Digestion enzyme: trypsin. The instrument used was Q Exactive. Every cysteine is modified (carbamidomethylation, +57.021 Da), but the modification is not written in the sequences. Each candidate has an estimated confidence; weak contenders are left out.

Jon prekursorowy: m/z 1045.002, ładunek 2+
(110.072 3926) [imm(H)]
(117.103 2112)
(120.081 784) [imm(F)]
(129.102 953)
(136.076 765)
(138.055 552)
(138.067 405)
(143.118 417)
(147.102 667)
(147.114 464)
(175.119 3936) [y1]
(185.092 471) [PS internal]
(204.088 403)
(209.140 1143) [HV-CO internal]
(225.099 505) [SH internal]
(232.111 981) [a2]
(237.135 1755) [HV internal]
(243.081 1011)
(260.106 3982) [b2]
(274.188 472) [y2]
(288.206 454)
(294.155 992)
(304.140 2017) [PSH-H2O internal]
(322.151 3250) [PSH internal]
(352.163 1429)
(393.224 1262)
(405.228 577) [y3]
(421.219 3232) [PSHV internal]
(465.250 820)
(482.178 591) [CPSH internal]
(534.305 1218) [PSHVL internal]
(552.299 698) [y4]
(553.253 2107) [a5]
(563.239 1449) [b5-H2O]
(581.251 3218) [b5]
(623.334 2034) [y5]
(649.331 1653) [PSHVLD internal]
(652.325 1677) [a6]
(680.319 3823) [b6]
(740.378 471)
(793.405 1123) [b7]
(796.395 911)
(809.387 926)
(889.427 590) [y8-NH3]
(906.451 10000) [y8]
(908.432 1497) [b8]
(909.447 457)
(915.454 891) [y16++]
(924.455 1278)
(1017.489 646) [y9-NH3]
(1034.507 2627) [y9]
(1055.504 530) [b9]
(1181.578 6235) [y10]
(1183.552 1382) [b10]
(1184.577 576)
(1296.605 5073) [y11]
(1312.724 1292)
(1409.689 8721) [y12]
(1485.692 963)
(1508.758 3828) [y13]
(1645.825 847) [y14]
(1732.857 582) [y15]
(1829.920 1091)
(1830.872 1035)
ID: VCPSHVLDFQPGEAFMVR (99%)
Theoretical neutral mass: 2087.9921 Da | Matched intensity: 81% | Cleavages seen: 14 of 17 | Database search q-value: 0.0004 | Precursor neutral mass: 2087.989 Da